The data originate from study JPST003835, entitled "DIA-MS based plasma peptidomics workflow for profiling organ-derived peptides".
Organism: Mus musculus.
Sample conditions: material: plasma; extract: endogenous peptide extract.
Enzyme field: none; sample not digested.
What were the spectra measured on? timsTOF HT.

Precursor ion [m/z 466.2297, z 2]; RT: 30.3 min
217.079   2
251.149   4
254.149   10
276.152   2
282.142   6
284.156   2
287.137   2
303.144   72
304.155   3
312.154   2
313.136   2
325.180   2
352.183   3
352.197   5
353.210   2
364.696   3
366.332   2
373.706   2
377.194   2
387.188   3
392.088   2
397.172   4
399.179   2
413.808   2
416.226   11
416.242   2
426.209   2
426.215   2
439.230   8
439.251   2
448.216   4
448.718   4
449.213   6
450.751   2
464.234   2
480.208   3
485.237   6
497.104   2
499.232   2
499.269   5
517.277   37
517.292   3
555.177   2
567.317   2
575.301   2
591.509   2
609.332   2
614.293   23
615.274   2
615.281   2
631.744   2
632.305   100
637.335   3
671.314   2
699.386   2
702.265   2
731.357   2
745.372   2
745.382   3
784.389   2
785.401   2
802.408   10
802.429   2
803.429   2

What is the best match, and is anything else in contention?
{"EGIDTLHF": "99%"}

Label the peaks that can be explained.
internal-DT: 217.079
internal-LH: 251.149
b3-H2O+: 282.142
y2+: 303.144
internal-TLH: 352.197
internal-GIDT: 387.188
b4-H2O+: 397.172
y3+: 416.226
y4-H2O+: 499.269
y4+: 517.277
y5-H2O+: 614.293
y5+: 632.305
y6+: 745.382
y7-H2O+: 784.389
y7+: 802.408

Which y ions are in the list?
y2, y3, y4, y5, y6 and y7.

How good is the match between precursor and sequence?
Error +0.2 ppm vs. calculated m/z 466.2296.

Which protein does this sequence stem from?
CCR4-NOT transcription complex subunit 8 (Cnot8, Q9D8X5), residues 129 to 136.

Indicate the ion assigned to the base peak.
m/z 632.305 is labelled y5+, which refers to the last 5 residues (DTLHF), charge 1+.